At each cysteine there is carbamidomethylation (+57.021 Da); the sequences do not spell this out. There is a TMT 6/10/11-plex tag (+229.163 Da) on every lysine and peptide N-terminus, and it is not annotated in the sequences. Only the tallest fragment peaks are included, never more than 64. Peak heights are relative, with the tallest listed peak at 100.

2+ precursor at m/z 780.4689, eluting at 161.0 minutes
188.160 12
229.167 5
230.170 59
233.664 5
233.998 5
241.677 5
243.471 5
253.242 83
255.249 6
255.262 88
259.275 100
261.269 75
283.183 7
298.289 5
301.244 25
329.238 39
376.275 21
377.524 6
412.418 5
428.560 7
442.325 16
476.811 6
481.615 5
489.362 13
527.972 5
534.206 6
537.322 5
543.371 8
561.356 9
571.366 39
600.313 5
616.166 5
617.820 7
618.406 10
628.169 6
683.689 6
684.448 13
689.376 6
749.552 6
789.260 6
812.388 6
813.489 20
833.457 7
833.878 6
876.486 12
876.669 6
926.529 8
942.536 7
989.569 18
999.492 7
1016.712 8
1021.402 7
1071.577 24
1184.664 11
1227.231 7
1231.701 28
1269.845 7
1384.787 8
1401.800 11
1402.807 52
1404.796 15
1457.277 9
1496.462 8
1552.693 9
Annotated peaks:
230.170  intact tag
301.244  a1
329.238  b1
376.275  y1
442.325  b2
489.362  y2
543.371  a3
571.366  b3
618.406  y3
684.448  b4
813.489  b5
876.486  y5
942.536  b6
989.569  y6
1071.577  b7
1184.664  b8
1231.701  y8
Best hit: VLELEEELK
Confidence in the match: 0.90
PTMs: only the fixed ones; Theoretical neutral mass: 1558.9224 Da; Precursor error: +0.6 ppm; Stretches of unproven order: none

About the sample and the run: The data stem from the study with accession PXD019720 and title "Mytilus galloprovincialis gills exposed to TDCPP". The sample was obtained from Mytilus galloprovincialis. Gill proteins extracted in urea/thiourea/CHAPS, pooled (4 gills), acetone-precipitated, reduced, alkylated, trypsin-digested, TMT6plex-labelled, high-pH reversed-phase fractionated (8 fractions); nanoLC-MS/MS on an LTQ Orbitrap Elite. Experimental condition: run type: fraction series; material: gills; mixed conditions: control, solvent control (acetone) and TDCPP 10 µg/L at 7 and 28 days; extract: high pH reversed-phase peptide fraction; fraction: fraction 3. Protease: trypsin. Spectra from LTQ Orbitrap Elite.